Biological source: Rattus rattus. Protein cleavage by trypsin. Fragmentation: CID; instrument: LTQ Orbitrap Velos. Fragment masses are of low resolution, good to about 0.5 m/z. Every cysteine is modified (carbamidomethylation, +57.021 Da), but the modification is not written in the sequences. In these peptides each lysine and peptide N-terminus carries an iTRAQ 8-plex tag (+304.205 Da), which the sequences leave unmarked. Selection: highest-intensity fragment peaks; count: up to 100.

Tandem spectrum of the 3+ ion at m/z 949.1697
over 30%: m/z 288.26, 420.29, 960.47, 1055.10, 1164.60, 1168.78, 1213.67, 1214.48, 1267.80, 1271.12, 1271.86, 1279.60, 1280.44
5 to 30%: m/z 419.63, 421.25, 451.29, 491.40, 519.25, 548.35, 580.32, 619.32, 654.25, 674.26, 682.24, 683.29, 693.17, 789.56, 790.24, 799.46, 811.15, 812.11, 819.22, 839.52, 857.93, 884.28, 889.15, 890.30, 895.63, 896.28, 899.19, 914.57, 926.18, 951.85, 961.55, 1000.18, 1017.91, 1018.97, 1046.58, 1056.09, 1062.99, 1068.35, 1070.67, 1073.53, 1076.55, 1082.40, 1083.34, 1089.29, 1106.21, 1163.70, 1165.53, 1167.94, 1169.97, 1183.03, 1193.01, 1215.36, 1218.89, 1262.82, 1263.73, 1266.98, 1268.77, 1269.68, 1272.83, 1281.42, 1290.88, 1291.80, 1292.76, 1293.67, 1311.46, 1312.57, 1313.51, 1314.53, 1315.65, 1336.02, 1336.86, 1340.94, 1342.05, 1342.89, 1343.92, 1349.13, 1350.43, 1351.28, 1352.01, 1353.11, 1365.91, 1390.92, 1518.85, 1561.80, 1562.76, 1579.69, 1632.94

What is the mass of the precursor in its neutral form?
2844.487 Da = 3 × (m/z − 1.00728).

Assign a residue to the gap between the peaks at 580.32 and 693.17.
A difference of 112.85 is observed; it matches leucine or isoleucine (L/I), residue mass 113.08.

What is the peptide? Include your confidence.
DVYEDELVPVFETVGRIYELR
ID confidence: near certain, 99%

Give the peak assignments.
288.26 is y2+, 420.29 is b1+, 421.25 is b1+ isotope, 491.40 is a2+, 519.25 is b2+, 580.32 is y4+, 654.25 is a3+, 682.24 is b3+, 683.29 is b3+ isotope, 693.17 is y5+, 790.24 is y13++, 839.52 is y14++, 896.28 is y15++, 960.47 is y16++, 1017.91 is y17++, 1073.53 is y18-H2O++, 1168.78 is b7+, 1169.97 is b7+ isotope, 1213.67 is y20++, 1267.80 is b8+, 1268.77 is b8+ isotope, 1271.12 is b19-H2O++ or b19-NH3++, 1279.60 is b19++

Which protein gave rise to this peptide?
RNA-binding protein 47 (Rbm47, Q66H68, Rattus norvegicus), residues 81 to 101.

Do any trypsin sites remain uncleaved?
1, C-terminal to R16.

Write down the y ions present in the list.
y2, y4, y5, y13, y14, y15, y16, y17 and y20.

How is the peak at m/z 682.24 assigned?
m/z 682.24, ion b3+, the first 3 residues (DVY), charge 1+.